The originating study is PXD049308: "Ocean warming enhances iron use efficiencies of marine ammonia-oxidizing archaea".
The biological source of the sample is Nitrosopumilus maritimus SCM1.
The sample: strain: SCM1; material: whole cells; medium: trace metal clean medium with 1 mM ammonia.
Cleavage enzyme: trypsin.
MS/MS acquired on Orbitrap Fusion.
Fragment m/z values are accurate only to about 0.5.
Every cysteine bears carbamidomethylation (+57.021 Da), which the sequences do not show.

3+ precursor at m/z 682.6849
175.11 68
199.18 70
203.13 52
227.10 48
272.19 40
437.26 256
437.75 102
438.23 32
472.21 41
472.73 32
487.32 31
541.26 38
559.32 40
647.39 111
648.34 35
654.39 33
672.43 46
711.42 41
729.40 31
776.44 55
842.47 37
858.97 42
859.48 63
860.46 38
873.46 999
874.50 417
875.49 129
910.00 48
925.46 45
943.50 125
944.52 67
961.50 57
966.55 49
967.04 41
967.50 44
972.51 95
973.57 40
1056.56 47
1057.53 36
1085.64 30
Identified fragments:
487.32: y4
647.39: y5 +C
776.44: y6 +E
873.46: y7 +P
437.26: y7 2+
972.51: y8 +V
1085.64: y9 +L
203.13: b2 +TT
559.32: b6
672.43: b7 +I
729.40: b8 +G
860.46: b9 +M
961.50: b10 +T
541.26: b6-H2O
654.39: b7-H2O
711.42: b8-H2O
842.47: b9-H2O
943.50: b10-H2O
1056.56: b11-H2O
648.34: y5 iso1
874.50: y7 iso1
944.52: b10-H2O iso1
973.57: y8 iso1
1057.53: b11-H2O iso1
Interpretation: TTGADIIGMTLVPECQLAR [very strong]
Theoretical neutral mass: 2045.0285 Da; Error: +2.1 ppm; Intensity explained: 76%; Backbone bonds with an ion: 11 of 18; Taxon: Nitrosopumilus maritimus; Order not shown by the fragments: G3-I6, Q16-R19